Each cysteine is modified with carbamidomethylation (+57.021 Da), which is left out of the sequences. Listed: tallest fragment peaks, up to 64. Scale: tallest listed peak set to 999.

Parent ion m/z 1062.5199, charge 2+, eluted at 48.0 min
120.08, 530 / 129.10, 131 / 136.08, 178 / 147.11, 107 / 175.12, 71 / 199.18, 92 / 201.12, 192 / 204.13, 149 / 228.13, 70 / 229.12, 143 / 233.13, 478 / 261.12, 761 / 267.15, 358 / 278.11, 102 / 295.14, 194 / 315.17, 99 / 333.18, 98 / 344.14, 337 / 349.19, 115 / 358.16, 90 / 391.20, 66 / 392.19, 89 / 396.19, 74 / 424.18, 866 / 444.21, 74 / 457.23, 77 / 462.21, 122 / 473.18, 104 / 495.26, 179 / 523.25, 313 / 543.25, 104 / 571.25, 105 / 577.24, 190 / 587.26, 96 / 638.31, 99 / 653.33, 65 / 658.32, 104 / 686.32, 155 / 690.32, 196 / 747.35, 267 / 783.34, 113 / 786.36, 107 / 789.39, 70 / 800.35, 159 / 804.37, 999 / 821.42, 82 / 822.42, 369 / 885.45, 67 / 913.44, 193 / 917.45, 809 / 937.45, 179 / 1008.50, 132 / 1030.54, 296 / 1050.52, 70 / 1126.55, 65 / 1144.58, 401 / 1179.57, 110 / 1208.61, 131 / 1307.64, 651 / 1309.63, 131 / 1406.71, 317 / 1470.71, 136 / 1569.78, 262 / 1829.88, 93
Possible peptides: {"FFPYYVYNIIGGLDEEGK": "confident, 99%"}
Modified residues: none | Molecular formula: C103H142N20O29 | Monoisotopic mass: 2123.0252 Da | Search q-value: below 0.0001 | Organism: Mus musculus | Observed mass: 2123.025 Da
Explained peaks: 120.08 is immonium F, 129.10 is y1-H2O, 136.08 is immonium Y, 147.11 is y1, 201.12 is internal-LD-CO, 204.13 is y2, 228.13 is internal-NI, 229.12 is internal-LD, 233.13 is internal-PY-CO, 261.12 is internal-PY, 267.15 is a2, 278.11 is internal-YN, 295.14 is b2, 315.17 is y3-H2O, 333.18 is y3, 358.16 is internal-LDE, 391.20 is internal-YNI, 392.19 is b3, 424.18 is internal-PYY, 444.21 is y4-H2O, 523.25 is internal-PYYV, 571.25 is internal-FPYY, 577.24 is y5, 686.32 is internal-PYYVY, 690.32 is y6, 747.35 is y7, 786.36 is y8-H2O, 800.35 is internal-PYYVYN, 804.37 is y8, 917.45 is y9, 1030.54 is y10, 1144.58 is y11, 1307.64 is y12, 1406.71 is y13, 1569.78 is y14, 1829.88 is y16

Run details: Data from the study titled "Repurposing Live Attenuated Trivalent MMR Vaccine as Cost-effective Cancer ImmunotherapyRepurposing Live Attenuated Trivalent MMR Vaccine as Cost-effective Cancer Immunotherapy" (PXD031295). Species of origin: Mus musculus. FFPE tumors deparaffinized with xylene, lysed in SDS, reduced, alkylated, FASP trypsin digestion; nanoLC on CSH C18, 60 min gradient; Orbitrap Exploris 480 DDA, MS1 120,000, HCD MS/MS 15,000. Protease for the digest: trypsin. MS used: Orbitrap Exploris 480.